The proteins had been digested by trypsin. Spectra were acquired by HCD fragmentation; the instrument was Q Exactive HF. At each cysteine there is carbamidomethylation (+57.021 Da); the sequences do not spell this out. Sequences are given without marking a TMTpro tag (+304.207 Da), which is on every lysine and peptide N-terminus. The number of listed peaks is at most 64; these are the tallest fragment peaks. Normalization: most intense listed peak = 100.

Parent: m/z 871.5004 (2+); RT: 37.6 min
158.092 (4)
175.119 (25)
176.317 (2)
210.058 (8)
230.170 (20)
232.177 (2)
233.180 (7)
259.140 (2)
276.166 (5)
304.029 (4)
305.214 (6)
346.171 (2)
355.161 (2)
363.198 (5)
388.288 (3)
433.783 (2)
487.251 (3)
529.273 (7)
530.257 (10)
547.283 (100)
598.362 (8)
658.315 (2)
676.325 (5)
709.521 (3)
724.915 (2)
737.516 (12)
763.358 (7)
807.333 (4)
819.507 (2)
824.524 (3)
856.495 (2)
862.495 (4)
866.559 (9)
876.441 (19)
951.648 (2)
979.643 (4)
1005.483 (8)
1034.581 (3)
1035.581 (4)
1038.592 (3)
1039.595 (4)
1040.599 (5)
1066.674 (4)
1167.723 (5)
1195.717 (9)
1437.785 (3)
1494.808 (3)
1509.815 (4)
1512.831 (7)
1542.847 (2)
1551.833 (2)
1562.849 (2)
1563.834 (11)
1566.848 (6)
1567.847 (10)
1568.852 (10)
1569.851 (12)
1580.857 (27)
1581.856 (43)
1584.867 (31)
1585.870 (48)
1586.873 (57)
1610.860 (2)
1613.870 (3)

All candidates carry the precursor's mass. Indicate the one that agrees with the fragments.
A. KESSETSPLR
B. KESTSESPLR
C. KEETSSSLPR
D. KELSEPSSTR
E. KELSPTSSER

Candidate D. b and y ions with a match: 5 for A, 5 for B, 5 for C, 14 for D and 9 for E.

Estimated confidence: 99%
Identified fragments:
* 175.119 = y1 +R
* 276.166 = y2 +T
* 363.198 = y3 +S
* 547.283 = y5 +PS
* 676.325 = y6 +E
* 763.358 = y7 +S
* 876.441 = y8 +L
* 1005.483 = y9 +E
* 737.516 = b1 +K
* 866.559 = b2 +E
* 979.643 = b3 +L
* 1066.674 = b4 +S
* 1195.717 = b5 +E
* 598.362 = b5^2
* 158.092 = y1-NH3
* 259.140 = y2-NH3
* 346.171 = y3-NH3
* 529.273 = y5-H2O
* 530.257 = y5-NH3
* 658.315 = y6-H2O
* 724.915 = b8-H2O^2
* 709.521 = a1
* 951.648 = a3
* 1167.723 = a5
* 862.495 = p-H2O^2
* 305.214 = cleaved tag